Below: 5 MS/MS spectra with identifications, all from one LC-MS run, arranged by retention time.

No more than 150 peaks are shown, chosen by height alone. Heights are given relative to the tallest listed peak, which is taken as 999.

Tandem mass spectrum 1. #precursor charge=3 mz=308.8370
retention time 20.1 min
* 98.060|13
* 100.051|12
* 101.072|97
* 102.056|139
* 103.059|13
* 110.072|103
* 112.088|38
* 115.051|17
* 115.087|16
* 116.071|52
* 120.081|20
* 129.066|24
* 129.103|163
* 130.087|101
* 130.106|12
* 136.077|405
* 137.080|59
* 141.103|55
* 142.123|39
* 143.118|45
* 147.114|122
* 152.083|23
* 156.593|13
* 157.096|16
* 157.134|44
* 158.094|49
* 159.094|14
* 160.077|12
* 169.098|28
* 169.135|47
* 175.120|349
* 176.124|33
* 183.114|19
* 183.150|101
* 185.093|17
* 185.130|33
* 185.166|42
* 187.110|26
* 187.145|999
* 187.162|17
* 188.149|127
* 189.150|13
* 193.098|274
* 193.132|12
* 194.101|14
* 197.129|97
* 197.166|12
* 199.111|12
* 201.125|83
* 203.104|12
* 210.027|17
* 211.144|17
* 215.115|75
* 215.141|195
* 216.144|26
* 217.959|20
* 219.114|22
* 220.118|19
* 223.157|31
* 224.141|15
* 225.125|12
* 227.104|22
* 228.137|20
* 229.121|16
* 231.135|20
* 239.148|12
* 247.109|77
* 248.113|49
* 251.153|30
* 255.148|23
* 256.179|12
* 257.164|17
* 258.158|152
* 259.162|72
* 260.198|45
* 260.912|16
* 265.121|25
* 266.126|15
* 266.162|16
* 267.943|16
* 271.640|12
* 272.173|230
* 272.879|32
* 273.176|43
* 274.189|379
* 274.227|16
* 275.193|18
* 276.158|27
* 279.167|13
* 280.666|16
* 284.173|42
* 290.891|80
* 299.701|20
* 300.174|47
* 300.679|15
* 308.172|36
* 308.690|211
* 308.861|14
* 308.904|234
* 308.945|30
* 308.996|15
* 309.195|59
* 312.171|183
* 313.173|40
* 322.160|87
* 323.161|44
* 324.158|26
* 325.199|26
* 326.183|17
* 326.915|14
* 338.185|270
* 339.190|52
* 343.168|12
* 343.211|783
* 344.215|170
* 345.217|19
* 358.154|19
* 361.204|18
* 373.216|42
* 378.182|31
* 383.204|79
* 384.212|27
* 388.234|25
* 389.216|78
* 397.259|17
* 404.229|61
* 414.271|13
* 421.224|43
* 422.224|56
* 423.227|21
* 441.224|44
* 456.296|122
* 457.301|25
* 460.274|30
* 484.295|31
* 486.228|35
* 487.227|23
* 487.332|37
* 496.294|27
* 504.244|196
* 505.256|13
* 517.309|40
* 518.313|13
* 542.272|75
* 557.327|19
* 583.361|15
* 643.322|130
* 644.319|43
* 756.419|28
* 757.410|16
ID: APITTEHR (fairly high)
Peak labels: 102.056 = imm(E), 103.059 = imm(E) 13C, 110.072 = imm(H), 112.088 = imm(R-NH3), 141.103 = a(2), 156.593 = y(2)^2+, 158.094 = y(1)-NH3, 169.098 = b(2), 175.120 = y(1), 176.124 = y(1) 13C, 271.640 = y(4)^2+, 322.160 = y(5)^2+, 441.224 = y(3), 542.272 = y(4), 643.322 = y(5)

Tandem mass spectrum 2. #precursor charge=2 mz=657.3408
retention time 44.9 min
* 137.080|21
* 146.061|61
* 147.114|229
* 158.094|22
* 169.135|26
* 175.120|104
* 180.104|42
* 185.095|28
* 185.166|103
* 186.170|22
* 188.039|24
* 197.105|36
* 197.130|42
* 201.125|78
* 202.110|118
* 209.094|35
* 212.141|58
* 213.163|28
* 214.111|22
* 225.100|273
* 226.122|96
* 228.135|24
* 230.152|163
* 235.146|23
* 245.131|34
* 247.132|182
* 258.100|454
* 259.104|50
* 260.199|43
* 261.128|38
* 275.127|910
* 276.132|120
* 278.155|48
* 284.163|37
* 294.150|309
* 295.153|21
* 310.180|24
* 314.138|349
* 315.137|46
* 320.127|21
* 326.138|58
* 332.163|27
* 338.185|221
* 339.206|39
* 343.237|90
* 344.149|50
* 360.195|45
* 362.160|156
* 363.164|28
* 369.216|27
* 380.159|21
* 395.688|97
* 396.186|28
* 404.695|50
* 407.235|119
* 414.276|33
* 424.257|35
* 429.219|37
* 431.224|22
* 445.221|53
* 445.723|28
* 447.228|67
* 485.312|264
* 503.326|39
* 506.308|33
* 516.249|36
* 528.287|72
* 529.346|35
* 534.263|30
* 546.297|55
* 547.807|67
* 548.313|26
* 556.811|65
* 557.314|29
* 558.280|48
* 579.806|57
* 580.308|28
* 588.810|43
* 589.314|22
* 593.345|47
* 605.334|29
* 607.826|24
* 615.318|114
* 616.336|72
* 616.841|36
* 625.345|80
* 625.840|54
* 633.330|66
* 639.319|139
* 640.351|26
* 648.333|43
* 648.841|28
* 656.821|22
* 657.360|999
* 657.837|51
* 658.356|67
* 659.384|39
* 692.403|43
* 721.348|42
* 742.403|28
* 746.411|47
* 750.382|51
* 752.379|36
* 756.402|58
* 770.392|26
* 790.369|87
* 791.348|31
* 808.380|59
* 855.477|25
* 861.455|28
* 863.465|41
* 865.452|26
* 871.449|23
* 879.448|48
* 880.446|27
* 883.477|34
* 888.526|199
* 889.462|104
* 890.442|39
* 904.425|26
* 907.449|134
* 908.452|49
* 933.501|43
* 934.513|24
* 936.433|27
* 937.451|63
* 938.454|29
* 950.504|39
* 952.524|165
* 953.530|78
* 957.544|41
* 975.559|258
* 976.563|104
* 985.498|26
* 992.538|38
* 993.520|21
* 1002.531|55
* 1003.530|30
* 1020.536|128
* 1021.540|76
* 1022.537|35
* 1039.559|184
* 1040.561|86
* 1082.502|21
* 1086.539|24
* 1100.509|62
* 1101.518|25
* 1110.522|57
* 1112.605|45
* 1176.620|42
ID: HHSPVYSVIM[Oxidation]K (high)
Peak labels: 147.114 = y(1), 230.152 = y(2)-CH4SO, 247.132 = a(2), 275.127 = b(2), 276.132 = b(2) 13C, 284.163 = int(SPV), 294.150 = y(2), 295.153 = y(2) 13C, 343.237 = y(3)-CH4SO, 344.149 = b(3)-H2O, 360.195 = int(PVY), 362.160 = b(3), 363.164 = b(3) 13C, 395.688 = b(7)-H2O^2+, 396.186 = b(7)-H2O^2+ 13C, 404.695 = b(7)^2+, 407.235 = y(3), 445.221 = b(8)-H2O^2+, 445.723 = b(8)-H2O^2+ 13C, 447.228 = int(SPVY), 506.308 = y(4), 546.297 = int(PVYSV), 556.811 = y(10)-CH4SO^2+, 557.314 = y(10)-CH4SO^2+ 13C, 558.280 = b(5), 579.806 = y(10)-H2O^2+, 580.308 = y(10)-H2O^2+ 13C, 588.810 = y(10)^2+, 589.314 = y(10)^2+ 13C, 625.345 = precursor-CH4SO^2+, 648.333 = precursor-H2O^2+, 659.384 = int(PVYSVI), 692.403 = y(6)-CH4SO, 721.348 = b(6), 756.402 = y(6), 790.369 = b(7)-H2O, 808.380 = b(7), 855.477 = y(7), 879.448 = a(8), 880.446 = a(8) 13C, 888.526 = y(8)-CH4SO, 907.449 = b(8), 908.452 = b(8) 13C, 952.524 = y(8), 953.530 = y(8) 13C, 975.559 = y(9)-CH4SO, 976.563 = y(9)-CH4SO 13C, 992.538 = a(9), 1002.531 = b(9)-H2O, 1003.530 = b(9)-H2O 13C, 1020.536 = b(9), 1021.540 = b(9) 13C, 1022.537 = b(9) 13C2, 1039.559 = y(9), 1040.561 = y(9) 13C, 1176.620 = y(10)

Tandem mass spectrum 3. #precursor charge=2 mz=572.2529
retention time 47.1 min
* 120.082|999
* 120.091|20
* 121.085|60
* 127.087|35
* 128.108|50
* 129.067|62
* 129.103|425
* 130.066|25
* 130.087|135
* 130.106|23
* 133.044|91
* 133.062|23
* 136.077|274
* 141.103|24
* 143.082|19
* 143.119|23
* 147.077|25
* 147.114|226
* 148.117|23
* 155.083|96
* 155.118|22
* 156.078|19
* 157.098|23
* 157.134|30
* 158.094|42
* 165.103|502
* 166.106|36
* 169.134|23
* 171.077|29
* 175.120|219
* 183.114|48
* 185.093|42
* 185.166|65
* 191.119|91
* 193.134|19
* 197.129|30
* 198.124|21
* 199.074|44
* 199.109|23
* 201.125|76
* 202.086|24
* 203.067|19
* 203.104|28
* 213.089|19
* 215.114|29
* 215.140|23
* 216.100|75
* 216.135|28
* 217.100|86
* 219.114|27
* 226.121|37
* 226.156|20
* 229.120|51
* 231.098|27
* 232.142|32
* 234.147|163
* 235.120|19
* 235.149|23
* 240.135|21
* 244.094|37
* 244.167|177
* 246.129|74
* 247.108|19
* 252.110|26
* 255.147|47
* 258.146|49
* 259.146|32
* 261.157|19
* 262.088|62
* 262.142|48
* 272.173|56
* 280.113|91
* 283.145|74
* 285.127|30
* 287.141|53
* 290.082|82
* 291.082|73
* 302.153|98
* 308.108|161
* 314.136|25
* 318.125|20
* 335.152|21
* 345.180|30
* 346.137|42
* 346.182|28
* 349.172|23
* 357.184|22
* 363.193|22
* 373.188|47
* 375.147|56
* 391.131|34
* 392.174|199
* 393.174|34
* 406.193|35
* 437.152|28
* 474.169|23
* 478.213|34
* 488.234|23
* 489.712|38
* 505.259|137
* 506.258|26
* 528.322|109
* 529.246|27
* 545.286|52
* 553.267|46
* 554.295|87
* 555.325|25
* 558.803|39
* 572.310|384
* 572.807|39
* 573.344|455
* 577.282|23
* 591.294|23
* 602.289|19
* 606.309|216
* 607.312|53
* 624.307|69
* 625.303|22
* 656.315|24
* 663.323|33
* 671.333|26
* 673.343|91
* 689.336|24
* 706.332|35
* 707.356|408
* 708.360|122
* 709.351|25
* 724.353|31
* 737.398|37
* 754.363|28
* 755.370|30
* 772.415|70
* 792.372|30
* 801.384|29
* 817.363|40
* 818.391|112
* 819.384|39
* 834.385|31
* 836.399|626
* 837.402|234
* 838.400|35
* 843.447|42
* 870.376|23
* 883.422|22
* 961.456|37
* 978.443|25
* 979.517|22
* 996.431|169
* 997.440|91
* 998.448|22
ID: FC[Carbamidomethyl]ETTIGC[Carbamidomethyl]R (high)
Peak labels: 120.082 = imm(F), 121.085 = imm(F) 13C, 133.044 = imm(C(cam)), 158.094 = y(1)-NH3, 175.120 = y(1), 280.113 = a(2), 308.108 = b(2), 318.125 = y(2)-NH3, 335.152 = y(2), 345.180 = y(6)-H2O^2+, 375.147 = y(3)-NH3, 391.131 = int(C[Carbamidomethyl]ET), 392.174 = y(3), 393.174 = y(3) 13C, 437.152 = b(3), 488.234 = y(4)-NH3, 489.712 = y(8)-H2O^2+, 505.259 = y(4), 506.258 = y(4) 13C, 606.309 = y(5), 607.312 = y(5) 13C, 707.356 = y(6), 708.360 = y(6) 13C, 818.391 = y(7)-H2O, 836.399 = y(7), 837.402 = y(7) 13C, 838.400 = y(7) 13C2, 996.431 = y(8), 997.440 = y(8) 13C, 998.448 = y(8) 13C2

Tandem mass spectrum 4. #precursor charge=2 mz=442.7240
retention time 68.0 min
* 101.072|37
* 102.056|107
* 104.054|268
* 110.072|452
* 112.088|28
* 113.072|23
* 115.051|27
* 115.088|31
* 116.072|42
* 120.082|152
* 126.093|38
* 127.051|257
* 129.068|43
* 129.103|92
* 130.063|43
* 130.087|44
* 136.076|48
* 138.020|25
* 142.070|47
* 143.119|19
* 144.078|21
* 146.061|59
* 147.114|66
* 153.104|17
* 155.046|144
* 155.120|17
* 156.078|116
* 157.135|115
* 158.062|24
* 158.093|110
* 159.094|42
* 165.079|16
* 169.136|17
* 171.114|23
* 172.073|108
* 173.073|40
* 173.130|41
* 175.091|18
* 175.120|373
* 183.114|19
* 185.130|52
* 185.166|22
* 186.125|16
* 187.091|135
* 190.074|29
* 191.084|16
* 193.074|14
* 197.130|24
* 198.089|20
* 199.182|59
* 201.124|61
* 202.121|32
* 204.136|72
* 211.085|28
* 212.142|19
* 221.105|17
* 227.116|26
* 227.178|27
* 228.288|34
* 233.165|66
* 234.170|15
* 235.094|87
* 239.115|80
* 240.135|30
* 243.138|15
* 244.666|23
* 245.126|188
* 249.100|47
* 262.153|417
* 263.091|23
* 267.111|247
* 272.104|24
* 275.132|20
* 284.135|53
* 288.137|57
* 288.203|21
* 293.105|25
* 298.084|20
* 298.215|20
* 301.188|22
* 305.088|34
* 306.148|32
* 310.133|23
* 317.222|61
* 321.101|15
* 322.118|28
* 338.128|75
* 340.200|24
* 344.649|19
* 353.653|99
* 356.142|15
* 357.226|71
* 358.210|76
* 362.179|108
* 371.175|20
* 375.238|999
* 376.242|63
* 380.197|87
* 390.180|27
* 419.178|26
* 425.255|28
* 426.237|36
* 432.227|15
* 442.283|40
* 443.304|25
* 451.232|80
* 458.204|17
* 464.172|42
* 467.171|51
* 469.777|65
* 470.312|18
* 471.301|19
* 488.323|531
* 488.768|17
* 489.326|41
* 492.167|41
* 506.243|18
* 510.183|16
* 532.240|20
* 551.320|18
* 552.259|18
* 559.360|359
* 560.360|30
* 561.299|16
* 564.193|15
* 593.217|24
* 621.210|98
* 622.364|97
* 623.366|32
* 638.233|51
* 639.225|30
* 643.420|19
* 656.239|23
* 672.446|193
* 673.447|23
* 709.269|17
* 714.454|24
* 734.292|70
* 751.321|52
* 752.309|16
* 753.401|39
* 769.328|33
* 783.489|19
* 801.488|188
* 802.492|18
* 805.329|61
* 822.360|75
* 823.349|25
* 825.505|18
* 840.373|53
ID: MMASFIGK (fairly high)
Peak labels: 104.054 = imm(M), 120.082 = imm(F), 129.103 = y(1)-H2O, 130.087 = y(1)-NH3, 147.114 = y(1), 186.125 = y(2)-H2O, 204.136 = y(2), 235.094 = a(2), 263.091 = b(2), 317.222 = y(3), 551.320 = y(5), 622.364 = y(6), 623.366 = y(6) 13C, 753.401 = y(7)

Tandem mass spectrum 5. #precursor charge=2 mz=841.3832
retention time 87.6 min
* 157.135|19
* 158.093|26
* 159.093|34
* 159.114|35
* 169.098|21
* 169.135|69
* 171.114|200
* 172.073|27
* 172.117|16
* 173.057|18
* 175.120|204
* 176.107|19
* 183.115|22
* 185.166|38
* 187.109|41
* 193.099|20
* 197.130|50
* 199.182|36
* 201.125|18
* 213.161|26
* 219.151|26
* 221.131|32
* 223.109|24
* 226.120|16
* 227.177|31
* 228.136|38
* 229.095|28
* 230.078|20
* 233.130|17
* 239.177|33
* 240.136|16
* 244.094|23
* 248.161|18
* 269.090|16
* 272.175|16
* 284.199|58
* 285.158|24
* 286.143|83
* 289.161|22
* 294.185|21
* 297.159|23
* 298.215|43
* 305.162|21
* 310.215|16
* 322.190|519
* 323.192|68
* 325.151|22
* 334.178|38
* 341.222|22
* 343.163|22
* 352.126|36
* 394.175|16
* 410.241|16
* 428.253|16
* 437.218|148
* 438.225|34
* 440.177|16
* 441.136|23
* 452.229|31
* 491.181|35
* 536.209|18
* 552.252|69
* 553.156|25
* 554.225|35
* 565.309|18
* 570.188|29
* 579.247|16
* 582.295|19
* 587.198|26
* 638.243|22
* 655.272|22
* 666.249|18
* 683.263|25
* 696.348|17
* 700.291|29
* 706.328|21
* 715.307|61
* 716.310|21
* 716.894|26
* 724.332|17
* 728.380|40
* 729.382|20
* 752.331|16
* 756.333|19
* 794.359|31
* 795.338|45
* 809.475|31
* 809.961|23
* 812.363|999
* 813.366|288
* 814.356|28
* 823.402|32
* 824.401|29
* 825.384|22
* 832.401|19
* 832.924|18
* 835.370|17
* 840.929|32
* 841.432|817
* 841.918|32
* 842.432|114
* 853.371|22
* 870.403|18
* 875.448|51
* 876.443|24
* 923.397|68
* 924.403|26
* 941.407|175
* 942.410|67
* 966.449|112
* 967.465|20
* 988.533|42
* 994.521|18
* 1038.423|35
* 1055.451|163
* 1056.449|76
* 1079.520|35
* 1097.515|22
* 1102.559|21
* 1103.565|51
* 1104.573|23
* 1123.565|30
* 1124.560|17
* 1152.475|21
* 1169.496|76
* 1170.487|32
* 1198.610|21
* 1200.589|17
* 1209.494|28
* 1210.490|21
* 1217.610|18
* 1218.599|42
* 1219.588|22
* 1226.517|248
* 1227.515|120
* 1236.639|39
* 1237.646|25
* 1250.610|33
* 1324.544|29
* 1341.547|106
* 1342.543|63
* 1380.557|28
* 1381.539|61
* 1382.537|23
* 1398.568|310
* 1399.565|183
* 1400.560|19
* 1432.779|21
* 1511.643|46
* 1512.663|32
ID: GLLGDGNNEPYDDFR (high)
Peak labels: 158.093 = y(1)-NH3, 171.114 = b(2), 172.073 = int(GN), 172.117 = b(2) 13C, 173.057 = int(GD), 175.120 = y(1), 199.182 = int(LL-CO), 227.177 = int(LL), 229.095 = int(NN), 230.078 = int(GDG), 244.094 = int(NE), 284.199 = b(3), 286.143 = int(LGD), 305.162 = y(2)-NH3, 322.190 = y(2), 323.192 = y(2) 13C, 341.222 = b(4), 343.163 = int(LGDG), 437.218 = y(3), 438.225 = y(3) 13C, 491.181 = int(PYDD), 715.307 = y(5), 716.310 = y(5) 13C, 724.332 = b(8)-NH3, 756.333 = y(13)^2+, 794.359 = y(6)-H2O, 795.338 = y(6)-NH3, 812.363 = y(6), 813.366 = y(6) 13C, 853.371 = b(9)-NH3, 870.403 = b(9), 923.397 = y(7)-H2O, 924.403 = y(7)-H2O 13C, 941.407 = y(7), 942.410 = y(7) 13C, 1038.423 = y(8)-NH3, 1055.451 = y(8), 1056.449 = y(8) 13C, 1152.475 = y(9)-NH3, 1169.496 = y(9), 1209.494 = y(10)-NH3, 1210.490 = y(10)-NH3 13C, 1226.517 = y(10), 1227.515 = y(10) 13C, 1341.547 = y(11), 1342.543 = y(11) 13C, 1380.557 = y(12)-H2O, 1381.539 = y(12)-NH3, 1382.537 = y(12)-NH3 13C, 1398.568 = y(12), 1399.565 = y(12) 13C, 1400.560 = y(12) 13C2, 1511.643 = y(13)

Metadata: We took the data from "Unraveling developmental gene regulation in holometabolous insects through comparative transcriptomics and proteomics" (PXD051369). Source organism: Bombyx mori. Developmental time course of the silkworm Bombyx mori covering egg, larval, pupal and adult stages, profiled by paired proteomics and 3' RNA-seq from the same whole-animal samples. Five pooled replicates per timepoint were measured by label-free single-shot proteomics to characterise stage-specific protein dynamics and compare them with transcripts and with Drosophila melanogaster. Sample conditions: material: whole animal; time: egg, freshly laid (white); stage: egg. Peptides were generated by digestion with trypsin. These are HCD spectra acquired on Orbitrap Exploris 480.